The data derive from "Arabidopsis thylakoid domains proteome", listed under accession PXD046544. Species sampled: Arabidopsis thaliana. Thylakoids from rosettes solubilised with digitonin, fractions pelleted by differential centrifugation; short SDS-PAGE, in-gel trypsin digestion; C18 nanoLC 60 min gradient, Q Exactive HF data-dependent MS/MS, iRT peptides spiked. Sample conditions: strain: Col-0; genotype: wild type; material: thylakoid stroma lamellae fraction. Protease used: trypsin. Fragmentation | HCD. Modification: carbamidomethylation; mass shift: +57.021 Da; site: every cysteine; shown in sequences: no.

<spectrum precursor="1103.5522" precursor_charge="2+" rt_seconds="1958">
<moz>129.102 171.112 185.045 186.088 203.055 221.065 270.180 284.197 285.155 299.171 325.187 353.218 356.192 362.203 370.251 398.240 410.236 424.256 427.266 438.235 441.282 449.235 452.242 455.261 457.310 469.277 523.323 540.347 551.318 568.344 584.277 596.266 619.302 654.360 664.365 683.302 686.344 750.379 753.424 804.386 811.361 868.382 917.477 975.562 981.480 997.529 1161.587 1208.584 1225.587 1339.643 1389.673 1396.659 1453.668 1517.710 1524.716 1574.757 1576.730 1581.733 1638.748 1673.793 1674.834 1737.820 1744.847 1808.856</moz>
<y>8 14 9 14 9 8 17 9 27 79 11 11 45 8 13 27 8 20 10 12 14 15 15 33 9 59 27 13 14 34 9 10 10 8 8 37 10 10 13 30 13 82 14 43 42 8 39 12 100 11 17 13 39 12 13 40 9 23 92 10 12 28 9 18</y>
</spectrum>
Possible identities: {"IGQVAVGGAGGNPFLGQSM[Oxidation]SSQK": "very strong, 99%"}
Modifications: oxidation on M19
Formula: C93H152N28O32S
Precursor mass error: +2.3 ppm
Explained intensity: 70%
Precursor neutral mass: 2205.090 Da
Stretches of unproven order: I1-G2, G11-N12, P13-L15, S21-K23
Explained peaks:
y3	362.203
y4	449.235
y5	596.266
y6	683.302
y7	811.361
y8	868.382
y11	1225.587
y13	1396.659
y14	1453.668
y15	1524.716
y16	1581.733
y17	1638.748
y18	1737.820
y19	1808.856
b2	171.112
b3	299.171
b4	398.240
b5	469.277
b6	568.344
b9	753.424
y1-H2O	129.102
y6-CH4SO	619.302
y8-CH4SO	804.386
y11-CH4SO	1161.587
y14-CH4SO	1389.673
y17-CH4SO	1574.757
b6-NH3	551.318
a5	441.282
a6	540.347
internal GQ	186.088
internal VAV	270.180
internal GQV	285.155
internal GQVA	356.192